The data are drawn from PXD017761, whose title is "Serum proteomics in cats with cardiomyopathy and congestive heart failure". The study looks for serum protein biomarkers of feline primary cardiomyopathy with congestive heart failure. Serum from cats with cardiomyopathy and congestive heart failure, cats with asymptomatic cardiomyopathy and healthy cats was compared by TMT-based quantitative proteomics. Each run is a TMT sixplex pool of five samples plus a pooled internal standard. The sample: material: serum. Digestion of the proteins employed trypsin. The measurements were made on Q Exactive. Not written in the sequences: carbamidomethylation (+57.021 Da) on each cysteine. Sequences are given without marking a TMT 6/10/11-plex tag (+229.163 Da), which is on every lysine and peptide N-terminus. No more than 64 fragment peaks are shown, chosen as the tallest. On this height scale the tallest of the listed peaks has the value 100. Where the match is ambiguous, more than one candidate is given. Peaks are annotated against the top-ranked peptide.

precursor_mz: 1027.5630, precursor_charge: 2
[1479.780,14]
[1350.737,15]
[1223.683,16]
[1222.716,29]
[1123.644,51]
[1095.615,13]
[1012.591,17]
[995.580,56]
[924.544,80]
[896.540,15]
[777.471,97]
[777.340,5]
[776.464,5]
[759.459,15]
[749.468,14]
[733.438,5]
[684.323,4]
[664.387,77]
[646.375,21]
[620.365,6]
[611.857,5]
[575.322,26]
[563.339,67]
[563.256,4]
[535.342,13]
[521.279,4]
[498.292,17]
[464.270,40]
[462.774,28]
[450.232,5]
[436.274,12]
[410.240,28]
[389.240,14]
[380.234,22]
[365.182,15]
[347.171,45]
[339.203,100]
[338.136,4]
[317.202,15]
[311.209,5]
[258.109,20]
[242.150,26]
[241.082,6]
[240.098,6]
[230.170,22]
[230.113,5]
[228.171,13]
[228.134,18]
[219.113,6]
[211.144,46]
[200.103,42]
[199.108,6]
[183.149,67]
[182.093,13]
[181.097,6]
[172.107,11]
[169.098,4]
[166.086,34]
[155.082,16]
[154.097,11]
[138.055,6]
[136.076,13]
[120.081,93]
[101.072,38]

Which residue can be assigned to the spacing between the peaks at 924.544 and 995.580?
Observed 71.036, residue mass 71.037, matched to alanine (A).

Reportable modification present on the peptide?
No, nothing to report.

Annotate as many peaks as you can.
y1 at 166.086; y3 at 365.182; y5 at 575.322; b1 at 317.202; b2 at 464.270; b3 at 563.339; b4 at 664.387; b5 at 777.471; b6 at 924.544; b7 at 995.580; b8 at 1123.644; b9 at 1222.716; y2-H2O at 219.113; y3-H2O at 347.171; b4-H2O at 646.375; b5-H2O at 759.459; a2 at 436.274; a3 at 535.342; a6 at 896.540; internal AQ-CO at 172.107; internal PL-CO at 183.149; internal AQ at 200.103; internal PL at 211.144; internal QV at 228.134; internal QE-CO at 230.113; internal QE-H2O at 240.098; internal LQ at 242.150; internal QE at 258.109; internal PLQ at 339.203; internal PLQA at 410.240; imm Q at 101.072; imm F at 120.081; intact tag at 230.170

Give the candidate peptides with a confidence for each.
SFVTLFAQVQEPLQAF (99%)

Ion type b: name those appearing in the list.
b1, b2, b3, b4, b5, b6, b7, b8 and b9.

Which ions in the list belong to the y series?
y1, y3 and y5.

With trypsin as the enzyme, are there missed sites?
None were missed.